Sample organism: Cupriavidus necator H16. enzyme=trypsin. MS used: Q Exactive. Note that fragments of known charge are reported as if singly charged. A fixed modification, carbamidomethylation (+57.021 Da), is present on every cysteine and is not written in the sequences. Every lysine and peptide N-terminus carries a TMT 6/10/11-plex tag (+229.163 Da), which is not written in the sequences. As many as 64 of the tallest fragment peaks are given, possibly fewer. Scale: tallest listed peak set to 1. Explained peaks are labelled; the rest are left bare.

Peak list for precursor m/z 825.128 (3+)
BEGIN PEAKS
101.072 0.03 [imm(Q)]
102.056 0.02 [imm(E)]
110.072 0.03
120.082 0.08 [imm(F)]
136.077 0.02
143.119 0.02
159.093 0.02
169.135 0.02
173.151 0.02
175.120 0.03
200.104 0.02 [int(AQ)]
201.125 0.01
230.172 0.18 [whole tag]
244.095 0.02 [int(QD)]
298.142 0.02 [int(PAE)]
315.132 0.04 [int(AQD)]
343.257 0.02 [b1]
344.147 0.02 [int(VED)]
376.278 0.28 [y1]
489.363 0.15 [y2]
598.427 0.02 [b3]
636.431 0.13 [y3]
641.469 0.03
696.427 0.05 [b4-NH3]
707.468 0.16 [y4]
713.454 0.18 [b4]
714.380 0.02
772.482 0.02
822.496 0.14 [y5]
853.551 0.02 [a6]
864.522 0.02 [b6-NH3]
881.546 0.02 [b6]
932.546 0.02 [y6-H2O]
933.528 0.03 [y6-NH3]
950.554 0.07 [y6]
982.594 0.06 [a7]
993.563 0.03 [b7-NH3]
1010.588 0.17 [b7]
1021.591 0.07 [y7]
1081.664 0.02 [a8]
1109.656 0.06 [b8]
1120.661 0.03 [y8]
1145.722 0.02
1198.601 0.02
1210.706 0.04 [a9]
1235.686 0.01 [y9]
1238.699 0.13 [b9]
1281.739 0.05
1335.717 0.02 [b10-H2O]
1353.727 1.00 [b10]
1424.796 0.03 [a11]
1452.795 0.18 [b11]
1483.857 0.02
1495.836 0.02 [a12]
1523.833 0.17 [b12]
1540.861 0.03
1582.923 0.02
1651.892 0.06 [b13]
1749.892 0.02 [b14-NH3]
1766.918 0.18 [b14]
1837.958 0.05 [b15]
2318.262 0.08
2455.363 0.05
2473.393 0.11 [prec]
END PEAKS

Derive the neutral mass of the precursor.
2472.362 Da [(m/z − 1.00728) × 3].

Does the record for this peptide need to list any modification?
No modification to report.

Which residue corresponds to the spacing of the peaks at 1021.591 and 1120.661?
The difference is 99.070, which corresponds to valine (V), residue mass 99.068.

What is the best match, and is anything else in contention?
LVRDPAEVEDVAQDAFIK - 0.99

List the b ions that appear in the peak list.
b1, b3, b4, b6, b7, b8, b9, b10, b11, b12, b13, b14 and b15.

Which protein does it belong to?
RNA polymerase sigma factor (rpoE1, Q0K8M5), residues 40 to 57.

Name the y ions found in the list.
y1, y2, y3, y4, y5, y6, y7, y8 and y9.